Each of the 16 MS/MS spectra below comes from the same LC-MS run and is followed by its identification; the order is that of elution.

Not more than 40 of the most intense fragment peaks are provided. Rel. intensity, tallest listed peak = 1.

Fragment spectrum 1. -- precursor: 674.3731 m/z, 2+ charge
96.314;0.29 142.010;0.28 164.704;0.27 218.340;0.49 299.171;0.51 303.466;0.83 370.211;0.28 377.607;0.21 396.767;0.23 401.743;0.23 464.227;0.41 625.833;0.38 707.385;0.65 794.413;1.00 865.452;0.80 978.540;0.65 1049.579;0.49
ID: VAQALASPASAHPK
Est. probability: 0.90
Assignments: 299.171 is b(3), 370.211 is b(4), 464.227 is PASAH internal, 707.385 is y(7), 794.413 is y(8), 865.452 is y(9), 978.540 is y(10), 1049.579 is y(11)

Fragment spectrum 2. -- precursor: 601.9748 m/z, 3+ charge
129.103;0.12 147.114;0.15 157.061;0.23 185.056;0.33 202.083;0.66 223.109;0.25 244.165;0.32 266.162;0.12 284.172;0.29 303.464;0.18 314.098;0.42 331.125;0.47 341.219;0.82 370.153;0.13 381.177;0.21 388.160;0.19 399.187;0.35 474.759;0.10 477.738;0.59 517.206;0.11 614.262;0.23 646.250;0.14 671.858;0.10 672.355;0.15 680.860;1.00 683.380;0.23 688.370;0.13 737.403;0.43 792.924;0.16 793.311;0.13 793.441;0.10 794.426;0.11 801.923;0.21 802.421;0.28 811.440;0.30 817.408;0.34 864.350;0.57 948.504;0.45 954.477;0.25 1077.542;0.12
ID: SNELGQNLHQAQSLHK
Est. probability: 0.99
Assignments: 129.103 is y(1)-H2O, 147.114 is y(1), 185.056 is b(2)-NH3, 202.083 is b(2), 266.162 is y(2)-H2O, 284.172 is y(2), 314.098 is b(3)-NH3, 331.125 is b(3), 474.759 is y(8)^2, 671.858 is y(12)-H2O^2, 672.355 is y(12)-NH3^2, 680.860 is y(12)^2, 683.380 is y(6), 737.403 is y(13)^2, 792.924 is y(14)-H2O^2, 793.441 is y(7)-H2O, 794.426 is y(7)-NH3, 801.923 is y(14)^2, 802.421 is y(14)^2 iso1, 811.440 is y(7), 948.504 is y(8)
Further peaks fit a co-eluting peptide: SYHEEFAPPK/2 at m/z 602.79, with 244.165 is y(2), 341.219 is y(3), 388.160 is b(3), 517.206 is b(4), 646.250 is b(5), 688.370 is y(6), 817.408 is y(7), 864.350 is b(7), 954.477 is y(8)

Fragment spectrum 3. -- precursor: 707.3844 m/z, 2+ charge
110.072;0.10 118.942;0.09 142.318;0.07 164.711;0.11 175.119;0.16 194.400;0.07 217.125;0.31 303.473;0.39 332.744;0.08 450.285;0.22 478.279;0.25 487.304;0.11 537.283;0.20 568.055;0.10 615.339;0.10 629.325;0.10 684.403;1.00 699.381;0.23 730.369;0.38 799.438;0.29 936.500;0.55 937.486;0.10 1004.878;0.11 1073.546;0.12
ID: LGGIHHDPALVER
Est. probability: 0.90
Assignments: 110.072 is Imm-H, 175.119 is y(1), 450.285 is a(5), 478.279 is b(5), 537.283 is y(9)^2, 615.339 is b(6), 684.403 is y(6), 730.369 is b(7), 799.438 is y(7), 936.500 is y(8), 1073.546 is y(9)

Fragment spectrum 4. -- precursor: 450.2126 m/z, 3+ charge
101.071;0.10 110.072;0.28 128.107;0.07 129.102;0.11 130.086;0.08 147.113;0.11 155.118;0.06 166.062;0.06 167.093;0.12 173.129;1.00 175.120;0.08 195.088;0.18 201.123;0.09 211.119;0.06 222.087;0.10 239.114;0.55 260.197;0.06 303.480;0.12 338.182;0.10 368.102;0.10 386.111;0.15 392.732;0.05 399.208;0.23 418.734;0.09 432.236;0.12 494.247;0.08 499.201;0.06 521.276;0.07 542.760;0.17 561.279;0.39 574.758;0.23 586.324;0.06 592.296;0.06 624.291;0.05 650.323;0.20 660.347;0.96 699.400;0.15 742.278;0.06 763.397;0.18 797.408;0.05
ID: TVC[+58.0055]SHIENM[+15.9949]IK
Est. probability: 0.90
Assignments: 110.072 is Imm-H, 129.102 is y(1)-H2O, 130.086 is y(1)-NH3, 147.113 is y(1), 173.129 is a(2), 201.123 is b(2), 260.197 is y(2), 338.182 is SHI internal, 368.102 is C[+58.0055]SH-H2O internal, 386.111 is C[+58.0055]SH internal, 494.247 is y(8)^2, 499.201 is C[+58.0055]SHI internal, 521.276 is y(4), 542.760 is y(9)-CH4SO^2, 574.758 is y(9)^2, 586.324 is y(5)-CH4SO, 592.296 is y(10)-CH4SO^2, 624.291 is y(10)^2, 650.323 is y(5), 699.400 is y(6)-CH4SO, 763.397 is y(6)

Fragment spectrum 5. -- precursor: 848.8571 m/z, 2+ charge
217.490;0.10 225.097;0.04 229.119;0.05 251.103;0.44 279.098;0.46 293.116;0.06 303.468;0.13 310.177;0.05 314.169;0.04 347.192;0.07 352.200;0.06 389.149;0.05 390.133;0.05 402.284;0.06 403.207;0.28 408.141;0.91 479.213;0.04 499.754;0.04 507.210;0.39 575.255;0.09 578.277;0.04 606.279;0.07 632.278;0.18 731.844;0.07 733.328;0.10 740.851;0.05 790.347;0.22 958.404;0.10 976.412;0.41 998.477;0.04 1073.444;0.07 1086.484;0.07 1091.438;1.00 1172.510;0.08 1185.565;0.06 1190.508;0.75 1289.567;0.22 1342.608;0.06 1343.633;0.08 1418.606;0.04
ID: DYEVVDEGGTGGDGGGGR
Est. probability: 0.99
Assignments: 229.119 is EV internal, 251.103 is a(2), 279.098 is b(2), 293.116 is YE internal, 390.133 is b(3)-H2O, 403.207 is y(5), 408.141 is b(3), 479.213 is a(4), 507.210 is b(4), 575.255 is y(7), 606.279 is b(5), 632.278 is y(8), 733.328 is y(9), 790.347 is y(10), 958.404 is y(12)-H2O, 976.412 is y(12), 1091.438 is y(13), 1190.508 is y(14), 1289.567 is y(15)

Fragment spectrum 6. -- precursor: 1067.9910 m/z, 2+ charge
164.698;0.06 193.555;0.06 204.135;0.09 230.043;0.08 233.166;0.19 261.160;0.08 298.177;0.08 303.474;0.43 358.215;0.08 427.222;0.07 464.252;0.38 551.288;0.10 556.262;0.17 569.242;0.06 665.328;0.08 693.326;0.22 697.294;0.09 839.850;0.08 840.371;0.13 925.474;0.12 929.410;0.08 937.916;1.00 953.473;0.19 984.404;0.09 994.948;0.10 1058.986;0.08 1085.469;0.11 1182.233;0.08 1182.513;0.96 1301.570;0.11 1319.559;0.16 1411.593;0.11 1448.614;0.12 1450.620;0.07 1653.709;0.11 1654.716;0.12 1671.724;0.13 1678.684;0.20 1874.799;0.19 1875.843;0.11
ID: FLPVTEEHPTGNC[+58.0055]TSPYGK
Est. probability: 0.90
Assignments: 204.135 is y(2), 233.166 is a(2), 261.160 is b(2), 298.177 is PVT internal, 358.215 is b(3), 427.222 is PVTE internal, 464.252 is y(4), 551.288 is y(5), 556.262 is PVTEE internal, 693.326 is PVTEEH internal, 839.850 is y(15)^2, 925.474 is a(8), 929.410 is y(17)-NH3^2, 937.916 is y(17)^2, 953.473 is b(8), 984.404 is y(9), 994.948 is b(18)^2, 1058.986 is precursor-H2O^2, 1085.469 is y(10), 1182.513 is y(11), 1301.570 is y(12)-H2O, 1319.559 is y(12), 1448.614 is y(13), 1653.709 is b(15)-H2O, 1654.716 is b(15)-NH3, 1671.724 is b(15), 1678.684 is y(15), 1874.799 is y(17)

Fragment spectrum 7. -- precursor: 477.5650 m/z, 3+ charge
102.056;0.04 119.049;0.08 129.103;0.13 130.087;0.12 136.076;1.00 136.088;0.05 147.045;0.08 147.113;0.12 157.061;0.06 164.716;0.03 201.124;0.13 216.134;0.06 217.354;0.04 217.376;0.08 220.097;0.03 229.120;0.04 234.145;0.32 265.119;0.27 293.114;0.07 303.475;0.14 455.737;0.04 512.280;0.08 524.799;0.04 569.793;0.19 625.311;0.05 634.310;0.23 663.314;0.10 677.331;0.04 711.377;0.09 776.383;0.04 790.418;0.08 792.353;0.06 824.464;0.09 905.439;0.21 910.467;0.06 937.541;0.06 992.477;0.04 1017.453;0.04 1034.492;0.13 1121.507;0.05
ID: YEDIYRDLESK
Est. probability: 0.99
Assignments: 102.056 is Imm-E, 129.103 is y(1)-H2O, 130.087 is y(1)-NH3, 136.076 is Imm-Y, 147.113 is y(1), 201.124 is DI-CO internal, 216.134 is y(2)-H2O, 229.120 is DI internal, 234.145 is y(2), 265.119 is a(2), 293.114 is b(2), 455.737 is y(7)^2, 512.280 is y(8)^2, 569.793 is y(9)^2, 625.311 is y(10)-H2O^2, 634.310 is y(10)^2, 910.467 is y(7)

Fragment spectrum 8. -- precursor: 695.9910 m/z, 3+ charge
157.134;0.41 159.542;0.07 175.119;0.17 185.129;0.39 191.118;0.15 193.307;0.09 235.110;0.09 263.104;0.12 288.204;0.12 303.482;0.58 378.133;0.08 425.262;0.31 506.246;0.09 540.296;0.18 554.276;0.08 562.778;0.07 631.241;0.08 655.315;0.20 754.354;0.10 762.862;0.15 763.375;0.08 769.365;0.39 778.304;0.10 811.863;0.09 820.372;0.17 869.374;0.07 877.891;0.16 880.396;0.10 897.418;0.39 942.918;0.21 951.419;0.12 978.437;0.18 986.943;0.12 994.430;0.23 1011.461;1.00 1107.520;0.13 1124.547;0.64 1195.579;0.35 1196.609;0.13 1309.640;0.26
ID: IAFDDNTNALNQNDDHIR
Est. probability: 0.99
Assignments: 157.134 is a(2), 175.119 is y(1), 185.129 is b(2), 235.110 is FD-CO internal, 263.104 is FD internal, 288.204 is y(2), 378.133 is FDD internal, 425.262 is y(3), 540.296 is y(4), 562.778 is y(9)^2, 655.315 is y(5), 754.354 is y(13)-NH3^2, 762.862 is y(13)^2, 769.365 is y(6), 811.863 is y(14)-NH3^2, 820.372 is y(14)^2, 869.374 is y(15)-NH3^2, 877.891 is y(15)^2, 880.396 is y(7)-NH3, 897.418 is y(7), 942.918 is y(16)-NH3^2, 951.419 is y(16)^2, 978.437 is y(17)-NH3^2, 986.943 is y(17)^2, 994.430 is y(8)-NH3, 1011.461 is y(8), 1107.520 is y(9)-NH3, 1124.547 is y(9), 1195.579 is y(10), 1309.640 is y(11)

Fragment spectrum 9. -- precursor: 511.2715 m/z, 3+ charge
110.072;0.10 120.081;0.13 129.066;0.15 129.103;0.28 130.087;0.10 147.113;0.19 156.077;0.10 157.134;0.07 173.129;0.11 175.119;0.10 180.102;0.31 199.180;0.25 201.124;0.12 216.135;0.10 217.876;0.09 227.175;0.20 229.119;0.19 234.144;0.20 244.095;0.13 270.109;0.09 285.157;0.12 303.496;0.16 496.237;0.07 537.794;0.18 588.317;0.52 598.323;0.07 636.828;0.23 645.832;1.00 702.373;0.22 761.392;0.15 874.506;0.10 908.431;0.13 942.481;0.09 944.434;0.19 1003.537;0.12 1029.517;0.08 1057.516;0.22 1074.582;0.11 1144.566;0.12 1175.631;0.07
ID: GAIDTAELREELSK
Est. probability: 0.99
Assignments: 129.066 is b(2), 129.103 is y(1)-H2O, 130.087 is y(1)-NH3, 147.113 is y(1), 173.129 is LS-CO internal, 201.124 is LS internal, 216.135 is y(2)-H2O, 229.119 is ID internal, 234.144 is y(2), 537.794 is y(9)^2, 588.317 is y(10)^2, 636.828 is y(11)-H2O^2, 645.832 is y(11)^2, 702.373 is y(12)^2, 874.506 is y(7), 1003.537 is y(8), 1074.582 is y(9), 1175.631 is y(10)

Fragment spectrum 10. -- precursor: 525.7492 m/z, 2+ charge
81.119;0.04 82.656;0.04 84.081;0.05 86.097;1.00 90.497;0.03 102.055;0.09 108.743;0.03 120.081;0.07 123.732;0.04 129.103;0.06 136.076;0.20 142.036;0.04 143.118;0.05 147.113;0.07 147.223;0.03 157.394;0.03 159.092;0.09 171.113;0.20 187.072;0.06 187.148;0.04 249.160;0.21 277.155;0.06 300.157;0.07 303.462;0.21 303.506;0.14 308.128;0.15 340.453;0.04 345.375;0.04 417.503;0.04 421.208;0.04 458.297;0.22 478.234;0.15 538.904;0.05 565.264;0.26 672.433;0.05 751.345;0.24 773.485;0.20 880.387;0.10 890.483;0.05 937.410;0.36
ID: LGEWSGLC[+58.0055]K
Est. probability: 0.90
Assignments: 84.081 is Imm-K-NH3, 86.097 is Imm-L/I, 102.055 is Imm-E, 129.103 is y(1)-H2O, 143.118 is a(2), 147.113 is y(1), 159.092 is Imm-W, 171.113 is b(2), 187.072 is GE internal, 300.157 is b(3), 308.128 is y(2), 421.208 is y(3), 478.234 is y(4), 565.264 is y(5), 751.345 is y(6), 880.387 is y(7), 937.410 is y(8)

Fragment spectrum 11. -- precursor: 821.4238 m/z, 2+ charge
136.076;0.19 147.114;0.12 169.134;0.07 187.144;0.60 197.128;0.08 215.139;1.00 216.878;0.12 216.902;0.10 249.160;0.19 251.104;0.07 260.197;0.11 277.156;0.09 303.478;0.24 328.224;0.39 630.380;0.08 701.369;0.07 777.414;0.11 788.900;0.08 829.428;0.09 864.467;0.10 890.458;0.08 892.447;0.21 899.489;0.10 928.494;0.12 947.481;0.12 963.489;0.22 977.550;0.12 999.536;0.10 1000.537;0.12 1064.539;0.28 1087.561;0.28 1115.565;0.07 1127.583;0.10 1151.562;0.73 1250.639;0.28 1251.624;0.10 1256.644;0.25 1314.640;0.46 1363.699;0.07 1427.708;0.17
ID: TLLYSTADM[Oxidation]EQIIK
Est. probability: 0.99
Assignments: 136.076 is Imm-Y, 147.114 is y(1), 187.144 is a(2), 197.128 is b(2)-H2O, 215.139 is b(2), 249.160 is LY-CO internal, 251.104 is YS internal, 260.197 is y(2), 277.156 is LY internal, 328.224 is b(3), 630.380 is y(5), 777.414 is y(6), 892.447 is y(7), 899.489 is y(8)-CH4SO, 963.489 is y(8), 1000.537 is y(9)-CH4SO, 1064.539 is y(9), 1087.561 is y(10)-CH4SO, 1151.562 is y(10), 1314.640 is y(11), 1427.708 is y(12)

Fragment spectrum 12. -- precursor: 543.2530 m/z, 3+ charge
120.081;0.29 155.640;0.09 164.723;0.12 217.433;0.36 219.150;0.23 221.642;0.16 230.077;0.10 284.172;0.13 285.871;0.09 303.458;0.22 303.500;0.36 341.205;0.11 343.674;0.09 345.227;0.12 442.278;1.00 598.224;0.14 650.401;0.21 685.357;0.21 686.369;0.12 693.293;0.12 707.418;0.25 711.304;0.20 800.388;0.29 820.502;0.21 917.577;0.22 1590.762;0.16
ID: VFFDM[Oxidation]TADNEPLGR
Est. probability: 0.90
Assignments: 120.081 is Imm-F, 219.150 is a(2), 221.642 is y(4)^2, 230.077 is DN internal, 345.227 is y(3), 442.278 is y(4), 685.357 is y(6), 800.388 is y(7)
Further peaks fit a co-eluting peptide: SM[Oxidation]DTFLPLGPAVVHK/3 at m/z 543.29, with 284.172 is y(2), 650.401 is y(6), 707.418 is y(7), 711.304 is b(6), 820.502 is y(8)

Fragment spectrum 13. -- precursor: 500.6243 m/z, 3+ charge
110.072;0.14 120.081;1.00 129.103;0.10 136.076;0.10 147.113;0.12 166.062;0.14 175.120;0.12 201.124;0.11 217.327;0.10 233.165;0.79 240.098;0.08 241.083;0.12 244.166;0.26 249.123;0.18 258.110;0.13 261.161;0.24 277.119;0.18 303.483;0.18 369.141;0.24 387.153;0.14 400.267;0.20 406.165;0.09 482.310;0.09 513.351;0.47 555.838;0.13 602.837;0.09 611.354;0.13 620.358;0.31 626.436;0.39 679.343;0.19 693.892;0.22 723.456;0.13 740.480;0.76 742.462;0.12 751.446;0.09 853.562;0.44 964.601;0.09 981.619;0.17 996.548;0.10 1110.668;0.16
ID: LFEEQLNLLRPK
Est. probability: 0.99
Assignments: 120.081 is Imm-F, 129.103 is y(1)-H2O, 147.113 is y(1), 233.165 is a(2), 240.098 is EQ-H2O internal, 244.166 is y(2), 249.123 is FE-CO internal, 258.110 is EQ internal, 261.161 is b(2), 277.119 is FE internal, 369.141 is EEQ-H2O internal, 387.153 is EEQ internal, 400.267 is y(3), 513.351 is y(4), 555.838 is y(9)^2, 611.354 is y(10)-H2O^2, 620.358 is y(10)^2, 626.436 is y(5), 693.892 is y(11)^2, 723.456 is y(6)-NH3, 740.480 is y(6), 853.562 is y(7), 964.601 is y(8)-NH3, 981.619 is y(8), 1110.668 is y(9)

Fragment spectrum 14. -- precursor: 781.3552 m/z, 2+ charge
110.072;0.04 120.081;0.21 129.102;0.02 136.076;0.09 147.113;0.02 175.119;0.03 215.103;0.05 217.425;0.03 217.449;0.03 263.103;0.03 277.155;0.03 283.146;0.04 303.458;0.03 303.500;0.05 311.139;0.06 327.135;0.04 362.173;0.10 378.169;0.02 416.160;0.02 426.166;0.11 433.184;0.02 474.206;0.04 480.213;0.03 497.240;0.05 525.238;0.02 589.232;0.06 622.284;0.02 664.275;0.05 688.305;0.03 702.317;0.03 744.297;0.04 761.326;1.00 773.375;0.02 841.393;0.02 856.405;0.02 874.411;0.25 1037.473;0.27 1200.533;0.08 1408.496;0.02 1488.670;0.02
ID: VDFYYLPGSSPC[+58.0055]R
Est. probability: 0.90
Assignments: 120.081 is Imm-F, 136.076 is Imm-Y, 175.119 is y(1), 215.103 is b(2), 263.103 is DF internal, 277.155 is YL internal, 283.146 is FY-CO internal, 311.139 is FY internal, 327.135 is YY internal, 362.173 is b(3), 416.160 is y(3)-NH3, 426.166 is DFY internal, 433.184 is y(3), 474.206 is FYY internal, 497.240 is a(4), 525.238 is b(4), 589.232 is y(5)-H2O, 664.275 is y(6), 688.305 is b(5), 744.297 is y(7)-NH3, 761.326 is y(7), 856.405 is y(8)-H2O, 874.411 is y(8), 1037.473 is y(9), 1200.533 is y(10)

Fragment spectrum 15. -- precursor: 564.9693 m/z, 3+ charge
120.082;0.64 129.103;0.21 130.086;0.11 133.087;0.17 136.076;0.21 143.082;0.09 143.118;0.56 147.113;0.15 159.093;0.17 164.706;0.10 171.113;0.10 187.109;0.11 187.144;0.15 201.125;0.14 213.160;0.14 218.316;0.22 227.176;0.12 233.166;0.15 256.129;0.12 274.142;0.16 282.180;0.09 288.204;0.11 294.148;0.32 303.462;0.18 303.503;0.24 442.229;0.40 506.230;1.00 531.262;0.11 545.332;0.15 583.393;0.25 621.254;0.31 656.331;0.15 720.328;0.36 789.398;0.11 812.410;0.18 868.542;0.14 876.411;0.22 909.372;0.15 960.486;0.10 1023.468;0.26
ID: GLSSVLLFGVVDPDM[Oxidation]K
Est. probability: 0.99
Assignments: 120.082 is Imm-F, 129.103 is y(1)-H2O, 130.086 is y(1)-NH3, 143.118 is a(2), 147.113 is y(1), 171.113 is b(2), 187.109 is SV internal, 201.125 is LS internal, 213.160 is VL internal, 227.176 is LL internal, 256.129 is SSV-H2O internal, 274.142 is SSV internal, 294.148 is y(2), 442.229 is y(4)-CH4SO, 506.230 is y(4), 621.254 is y(5), 720.328 is y(6), 812.410 is y(8)-CH4SO, 876.411 is y(8), 1023.468 is y(9)

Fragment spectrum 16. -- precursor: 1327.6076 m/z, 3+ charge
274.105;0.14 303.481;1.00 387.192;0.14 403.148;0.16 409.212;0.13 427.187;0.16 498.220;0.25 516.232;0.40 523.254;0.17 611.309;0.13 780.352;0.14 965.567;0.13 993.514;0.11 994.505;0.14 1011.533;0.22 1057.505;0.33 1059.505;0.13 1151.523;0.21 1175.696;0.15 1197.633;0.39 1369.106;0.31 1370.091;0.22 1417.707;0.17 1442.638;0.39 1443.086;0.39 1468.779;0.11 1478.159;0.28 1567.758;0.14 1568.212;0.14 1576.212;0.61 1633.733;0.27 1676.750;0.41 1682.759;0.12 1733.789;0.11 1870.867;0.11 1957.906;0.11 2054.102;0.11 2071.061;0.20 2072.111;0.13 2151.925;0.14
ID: EISDAISNPVAFGADLDDEDLERELDELEQENFDK
Est. probability: 0.90
Assignments: 274.105 is SDA internal, 409.212 is y(3), 427.187 is b(4)-H2O, 498.220 is b(5)-H2O, 516.232 is b(5), 523.254 is y(4), 611.309 is b(6)-H2O, 780.352 is y(6), 1151.523 is y(9), 1369.106 is y(23)^2, 1442.638 is y(24)^2, 1478.159 is y(25)^2, 1576.212 is y(27)^2, 1676.750 is y(29)^2

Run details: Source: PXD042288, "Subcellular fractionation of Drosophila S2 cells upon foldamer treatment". This sample is of Drosophila melanogaster origin. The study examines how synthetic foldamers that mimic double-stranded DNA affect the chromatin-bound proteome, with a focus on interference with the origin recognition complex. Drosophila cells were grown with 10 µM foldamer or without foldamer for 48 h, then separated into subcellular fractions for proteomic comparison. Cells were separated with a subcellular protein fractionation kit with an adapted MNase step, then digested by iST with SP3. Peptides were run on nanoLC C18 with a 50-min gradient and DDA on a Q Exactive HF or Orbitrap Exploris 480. Protein cleavage by trypsin. Acquired on Q Exactive HF with HCD.